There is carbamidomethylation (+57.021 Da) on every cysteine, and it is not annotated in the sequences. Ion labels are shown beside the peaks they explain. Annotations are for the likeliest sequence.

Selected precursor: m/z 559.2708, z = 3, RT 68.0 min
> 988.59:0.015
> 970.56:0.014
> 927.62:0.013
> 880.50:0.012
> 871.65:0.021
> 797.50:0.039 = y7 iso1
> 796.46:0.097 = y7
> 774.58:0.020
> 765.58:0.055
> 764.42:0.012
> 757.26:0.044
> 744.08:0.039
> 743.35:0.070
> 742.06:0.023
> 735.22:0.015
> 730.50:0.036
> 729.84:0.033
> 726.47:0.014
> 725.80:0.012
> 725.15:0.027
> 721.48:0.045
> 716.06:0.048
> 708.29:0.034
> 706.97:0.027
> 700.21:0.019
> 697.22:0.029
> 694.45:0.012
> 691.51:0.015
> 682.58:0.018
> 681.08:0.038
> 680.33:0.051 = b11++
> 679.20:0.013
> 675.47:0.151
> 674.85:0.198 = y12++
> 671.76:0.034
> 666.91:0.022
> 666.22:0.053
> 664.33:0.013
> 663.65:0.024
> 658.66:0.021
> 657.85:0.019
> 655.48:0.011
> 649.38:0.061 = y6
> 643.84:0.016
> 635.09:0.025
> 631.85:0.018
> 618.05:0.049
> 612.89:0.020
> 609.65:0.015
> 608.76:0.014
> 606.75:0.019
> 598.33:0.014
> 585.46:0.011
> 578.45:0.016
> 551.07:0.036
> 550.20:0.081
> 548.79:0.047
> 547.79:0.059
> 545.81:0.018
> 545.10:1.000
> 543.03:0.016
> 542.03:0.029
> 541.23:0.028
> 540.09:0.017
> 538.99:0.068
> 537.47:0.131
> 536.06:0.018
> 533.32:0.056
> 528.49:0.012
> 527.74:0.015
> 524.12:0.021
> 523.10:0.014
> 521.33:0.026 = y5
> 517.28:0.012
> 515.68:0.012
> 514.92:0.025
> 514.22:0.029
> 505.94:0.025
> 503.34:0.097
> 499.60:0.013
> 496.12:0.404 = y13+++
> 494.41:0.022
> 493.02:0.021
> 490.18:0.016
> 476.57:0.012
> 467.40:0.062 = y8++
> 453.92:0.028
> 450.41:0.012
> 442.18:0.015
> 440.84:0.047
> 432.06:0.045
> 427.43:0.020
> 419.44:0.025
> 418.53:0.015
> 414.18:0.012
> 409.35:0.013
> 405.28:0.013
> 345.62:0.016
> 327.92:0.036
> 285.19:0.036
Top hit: [+43.0058]-FHNETAHFQGFVAK
Estimated confidence: 85%
Other contenders: anything else (prob. 15%)
Mass error: +0.2 ppm | Share of listed intensity explained: 21% | Bond coverage: 7 of 13 | Protein's organism: Bacillus subtilis | Observed mass: 1674.791 Da | Order not fixed by the main ion series: N3-A6, G10-F11, V12-K14

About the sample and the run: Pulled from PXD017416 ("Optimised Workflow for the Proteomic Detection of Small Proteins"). Organism(s): Bacillus subtilis subsp. subtilis str. 168. Proteins were proteolysed with trypsin. Acquired with CID fragmentation. Fragment masses are of low resolution, good to about 0.5 m/z.